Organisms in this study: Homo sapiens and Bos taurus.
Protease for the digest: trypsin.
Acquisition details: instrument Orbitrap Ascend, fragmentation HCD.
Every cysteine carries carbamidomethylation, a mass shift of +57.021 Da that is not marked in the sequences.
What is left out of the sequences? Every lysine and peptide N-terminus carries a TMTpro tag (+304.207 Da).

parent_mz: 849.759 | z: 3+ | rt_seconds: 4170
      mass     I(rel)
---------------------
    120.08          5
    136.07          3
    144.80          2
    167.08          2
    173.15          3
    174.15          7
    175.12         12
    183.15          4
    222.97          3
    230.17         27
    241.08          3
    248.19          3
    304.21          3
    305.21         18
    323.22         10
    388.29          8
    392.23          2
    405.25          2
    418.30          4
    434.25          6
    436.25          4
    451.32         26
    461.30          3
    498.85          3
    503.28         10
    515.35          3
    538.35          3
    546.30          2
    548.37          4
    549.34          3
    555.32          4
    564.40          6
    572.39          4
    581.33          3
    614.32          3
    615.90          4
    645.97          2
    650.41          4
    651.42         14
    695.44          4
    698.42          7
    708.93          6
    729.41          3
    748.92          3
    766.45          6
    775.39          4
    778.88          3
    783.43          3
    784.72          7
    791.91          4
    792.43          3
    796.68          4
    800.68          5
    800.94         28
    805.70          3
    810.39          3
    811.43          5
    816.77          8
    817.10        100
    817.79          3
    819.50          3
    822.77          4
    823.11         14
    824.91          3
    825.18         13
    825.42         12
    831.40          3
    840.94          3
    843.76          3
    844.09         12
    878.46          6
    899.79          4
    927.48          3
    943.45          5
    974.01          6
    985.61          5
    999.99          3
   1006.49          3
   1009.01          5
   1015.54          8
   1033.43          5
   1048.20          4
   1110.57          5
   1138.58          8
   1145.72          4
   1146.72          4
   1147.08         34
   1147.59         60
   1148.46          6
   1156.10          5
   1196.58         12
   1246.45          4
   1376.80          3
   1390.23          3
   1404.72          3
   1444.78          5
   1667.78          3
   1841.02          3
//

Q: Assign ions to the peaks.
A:
- 451.32: y1 +K
- 564.40: y2 +I
- 498.85: y3++ +K
- 572.39: y4++ +F
- 615.90: y5++ +S
- 651.42: y6++ +A
- 708.93: y7++ +D
- 766.45: y8++ +D
- 974.01: y12++
- 434.25: b1 +E
- 503.28: b2-H3PO4
- 1033.43: b7-H3PO4
- 1148.46: b8-H3PO4
- 943.45: b12-H3PO4++
- 999.99: b13-H3PO4++
- 817.10: precursor-H3PO4+++
- 844.09: precursor-NH3+++
- 120.08: Imm-F
- 305.21: intact tag

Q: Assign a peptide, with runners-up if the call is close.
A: ES[+79.9663]GNEDDDASFKIK
Confidence in the match: near certain

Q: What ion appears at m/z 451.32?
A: mz=451.32; ion=y1; description=the last residue (K), charge 1+